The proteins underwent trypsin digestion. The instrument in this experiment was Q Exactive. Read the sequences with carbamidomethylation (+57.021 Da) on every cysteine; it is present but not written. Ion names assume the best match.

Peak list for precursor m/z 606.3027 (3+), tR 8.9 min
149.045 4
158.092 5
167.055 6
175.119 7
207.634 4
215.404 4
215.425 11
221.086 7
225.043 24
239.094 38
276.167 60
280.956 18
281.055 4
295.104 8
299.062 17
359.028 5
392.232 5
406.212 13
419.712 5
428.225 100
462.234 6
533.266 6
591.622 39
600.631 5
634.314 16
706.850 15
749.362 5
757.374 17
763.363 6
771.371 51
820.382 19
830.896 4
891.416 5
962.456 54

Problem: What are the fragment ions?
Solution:
ion	m/z
y1-NH3	158.092
y1	175.119
b3²⁺	207.634
y2	276.167
b7-NH3²⁺	419.712
b7²⁺	428.225
y4	462.234
y5	533.266
precursor-NH3³⁺	600.631
y6	634.314
b14²⁺	706.850
y7	763.363
b15²⁺	771.371
y8	820.382
y9	891.416
y10	962.456

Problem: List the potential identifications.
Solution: TRRQPTDAAGETAGETR (high, 99%)

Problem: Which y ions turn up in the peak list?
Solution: y1, y2, y4, y5, y6, y7, y8, y9 and y10.